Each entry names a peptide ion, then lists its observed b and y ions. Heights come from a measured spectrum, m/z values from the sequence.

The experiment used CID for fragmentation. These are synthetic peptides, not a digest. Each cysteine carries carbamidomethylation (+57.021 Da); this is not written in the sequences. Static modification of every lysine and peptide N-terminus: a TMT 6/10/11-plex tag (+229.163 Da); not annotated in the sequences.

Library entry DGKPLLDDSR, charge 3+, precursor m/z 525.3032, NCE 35
175.119|0.07 = y1
262.151|0.34 = y2
345.197|0.16 = b1
377.178|0.05 = y3
380.242|0.02 = b3^2+
485.310|0.03 = b5^2+
541.852|0.02 = b6^2+
599.366|0.15 = b7^2+
615.356|0.19 = y9^2+
656.879|1.00 = b8^2+
700.395|0.03 = b9^2+
969.613|0.05 = b5

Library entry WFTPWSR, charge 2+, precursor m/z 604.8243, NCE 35
175.119|0.07 = y1
262.151|0.05 = y2
323.669|0.03 = y5^2+
416.250|0.50 = b1
448.230|0.03 = y3
545.283|0.40 = y4
563.318|0.42 = b2
646.331|0.42 = y5
664.366|1.00 = b3
761.418|0.02 = b4
793.399|0.93 = y6
947.498|0.47 = b5
1034.530|0.41 = b6

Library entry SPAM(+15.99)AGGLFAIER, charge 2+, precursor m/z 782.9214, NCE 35
304.162|0.03 = y2
317.202|0.86 = b1
414.255|0.02 = b2
417.246|0.05 = y3
431.743|0.03 = y8^2+
485.292|0.27 = b3
488.283|0.16 = y4
540.779|0.05 = y10^2+
576.298|0.03 = y11^2+
624.824|0.33 = y12^2+
632.328|0.15 = b4
635.351|0.16 = y5
748.435|0.02 = y6
760.386|0.15 = b6
805.457|0.11 = y7
817.408|0.18 = b7
862.478|0.35 = y8
930.492|0.18 = b8
933.515|0.31 = y9
1077.560|0.12 = b9
1080.551|0.10 = y10
1148.597|0.15 = b10
1151.588|0.03 = y11
1248.641|1.00 = y12
1261.681|0.11 = b11
1390.724|0.35 = b12

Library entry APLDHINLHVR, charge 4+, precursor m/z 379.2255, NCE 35
175.119|0.09 = y1
206.127|0.17 = y3^2+
251.157|0.05 = y6^3+
262.669|0.05 = y4^2+
274.187|0.58 = y2
296.844|1.00 = y7^3+
301.207|0.51 = b1
319.690|0.10 = y5^2+
335.186|0.16 = y8^3+
372.881|0.04 = y9^3+
382.219|0.05 = b5^2+
398.260|0.12 = b2
405.232|0.30 = y10^3+
411.246|0.32 = y3
414.238|0.15 = b9^3+
438.761|0.10 = b6^2+
444.762|0.38 = y7^2+
447.261|0.03 = b10^3+
495.782|0.38 = b7^2+
502.275|0.40 = y8^2+
511.344|0.18 = b3
524.330|0.09 = y4
552.324|0.19 = b8^2+
558.817|0.04 = y9^2+
607.344|0.03 = y10^2+
620.854|0.03 = b9^2+
626.371|0.34 = b4
638.373|0.16 = y5
751.457|0.06 = y6

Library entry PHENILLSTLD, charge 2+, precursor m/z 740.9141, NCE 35
247.129|0.03 = y2
348.177|0.03 = y3
410.729|0.16 = b5^2+
435.209|0.11 = y4
464.282|0.03 = b2
467.271|0.49 = b6^2+
523.813|1.00 = b7^2+
548.293|0.08 = y5
567.329|0.19 = b8^2+
617.853|0.11 = b9^2+
661.377|0.05 = y6
674.395|0.05 = b10^2+
820.451|0.19 = b5
933.536|0.32 = b6
1046.620|0.59 = b7
1133.652|0.11 = b8

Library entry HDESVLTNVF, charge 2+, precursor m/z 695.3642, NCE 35
399.203|0.01 = b5^2+
455.745|0.02 = b6^2+
480.245|0.01 = y4
506.269|0.04 = b7^2+
563.291|0.18 = b8^2+
593.329|0.02 = y5
612.825|1.00 = b9^2+
797.399|0.05 = b5
910.483|0.07 = b6
1011.531|0.03 = b7
1125.574|0.01 = b8

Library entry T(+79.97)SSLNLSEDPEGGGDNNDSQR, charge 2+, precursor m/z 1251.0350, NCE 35
390.210|0.26 = y3
411.184|0.08 = b1
498.216|0.01 = b2
505.237|0.07 = y4
585.248|0.03 = b3
619.279|0.08 = y5
623.258|0.01 = y12^2+
680.772|0.07 = y13^2+
698.332|0.04 = b4
733.322|1.00 = y6
745.293|0.02 = y14^2+
788.809|0.03 = y15^2+
812.375|0.16 = b5
845.351|0.08 = y16^2+
848.349|0.12 = y7
902.372|0.03 = y17^2+
905.371|0.10 = y8
925.459|0.11 = b6
958.914|0.02 = y18^2+
962.392|0.12 = y9
1002.430|0.09 = y19^2+
1012.491|0.05 = b7
1019.414|0.72 = y10
1045.947|0.05 = y20^2+
1141.534|0.29 = b8
1148.456|0.10 = y11
1256.561|0.15 = b9
1353.614|0.01 = b10
1360.536|0.16 = y13
1482.656|0.13 = b11
1489.579|0.05 = y14
1539.678|0.05 = b12
1576.611|0.13 = y15
1596.699|0.02 = b13
1653.721|0.03 = b14
1689.695|0.07 = y16
1768.748|0.15 = b15
1803.738|0.06 = y17
1882.791|0.02 = b16
1916.822|0.04 = y18
1996.833|0.04 = b17

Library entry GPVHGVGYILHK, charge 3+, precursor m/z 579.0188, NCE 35
257.171|0.15 = y2^2+
287.192|0.01 = b1
310.690|0.10 = b4^2+
313.713|0.13 = y3^2+
339.200|0.23 = b5^2+
370.255|0.03 = y4^2+
376.276|0.56 = y1
384.244|0.02 = b2
388.734|0.13 = b6^2+
417.245|0.54 = b7^2+
451.787|0.08 = y5^2+
480.297|0.16 = y6^2+
483.313|0.12 = b3
498.777|0.72 = b8^2+
513.335|0.87 = y2
529.832|0.10 = y7^2+
555.319|1.00 = b9^2+
558.342|0.53 = y8^2+
611.861|0.46 = b10^2+
620.372|0.19 = b4
626.419|0.58 = y3
676.406|0.04 = y10^2+
677.393|0.04 = b5
680.390|0.32 = b11^2+
724.932|0.05 = y11^2+
739.503|0.15 = y4
776.462|0.11 = b6
833.483|0.05 = b7
902.566|0.05 = y5
959.588|0.07 = y6
996.546|0.04 = b8
1109.630|0.05 = b9
1222.715|0.06 = b10

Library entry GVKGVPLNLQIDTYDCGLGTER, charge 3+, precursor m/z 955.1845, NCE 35
372.263|0.01 = b3^2+
450.308|0.04 = b5^2+
462.231|0.02 = y4
535.732|0.01 = y9^2+
555.376|0.03 = b7^2+
586.256|0.02 = y10^2+
612.397|0.05 = b8^2+
632.336|0.02 = y6
668.939|0.10 = b9^2+
732.969|0.11 = b10^2+
743.518|0.03 = b3
789.511|0.06 = b11^2+
792.367|0.08 = y7
800.539|0.01 = b4
847.024|0.07 = b12^2+
877.904|0.02 = y15^2+
897.548|0.05 = b13^2+
899.608|0.07 = b5
907.394|0.04 = y8
934.446|1.00 = y16^2+
979.080|0.01 = b14^2+
982.973|0.03 = y17^2+
1036.593|0.07 = b15^2+
1070.457|0.02 = y9
1109.745|0.01 = b7
1116.609|0.02 = b16^2+
1145.119|0.01 = b17^2+
1171.505|0.08 = y10
1201.661|0.03 = b18^2+
1223.788|0.02 = b8
1230.172|0.01 = b19^2+
1280.696|0.02 = b20^2+
1286.532|0.07 = y11
1336.872|0.03 = b9
1345.217|0.03 = b21^2+
1399.616|0.05 = y12
1464.930|0.01 = b10
1527.674|0.02 = y13
1754.801|0.02 = y15
1964.938|0.01 = y17

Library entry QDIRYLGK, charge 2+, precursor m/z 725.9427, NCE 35
358.229|0.06 = b1
376.276|0.09 = y1
433.297|0.13 = y2
473.256|0.49 = b2
489.819|1.00 = y6^2+
538.309|0.04 = b7^2+
546.381|0.09 = y3
547.332|0.11 = y7^2+
586.340|0.04 = b3
709.445|0.26 = y4
742.441|0.04 = b4
865.546|0.05 = y5
905.504|0.01 = b5
978.630|0.45 = y6
1018.588|0.03 = b6
1075.610|0.04 = b7
1093.657|0.08 = y7

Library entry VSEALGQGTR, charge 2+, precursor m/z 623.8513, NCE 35
175.119|0.01 = y1
259.638|0.05 = y5^2+
276.167|0.03 = y2
316.180|0.12 = y6^2+
329.239|0.44 = b1
333.188|0.06 = y3
416.271|0.16 = b2
459.736|0.01 = y9^2+
461.247|0.05 = y4
518.268|0.25 = y5
545.313|0.60 = b3
616.350|0.69 = b4
631.352|0.10 = y6
702.389|0.61 = y7
729.434|0.57 = b5
786.456|0.17 = b6
831.432|0.16 = y8
914.514|0.35 = b7
918.464|1.00 = y9
971.536|0.12 = b8
1072.584|0.27 = b9

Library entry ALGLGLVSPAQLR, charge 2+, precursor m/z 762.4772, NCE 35
288.203|0.02 = y2
301.207|0.25 = b1
414.291|0.23 = b2
416.262|0.01 = y3
470.782|0.03 = y9^2+
471.313|0.37 = b3
584.397|0.48 = b4
641.418|0.40 = b5
671.383|0.35 = y6
754.502|0.21 = b6
770.452|0.23 = y7
853.571|0.41 = b7
883.536|0.15 = y8
940.603|1.00 = b8
1053.641|0.15 = y10
1108.693|0.05 = b10
1110.663|0.52 = y11
1223.747|0.31 = y12
1236.751|0.06 = b11
1349.835|0.07 = b12

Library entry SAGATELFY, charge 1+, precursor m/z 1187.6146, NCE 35
388.239|0.04 = b2
445.261|0.06 = b3
516.298|0.11 = b4
617.346|0.13 = b5
746.388|0.69 = b6
859.472|0.94 = b7
1006.541|1.00 = b8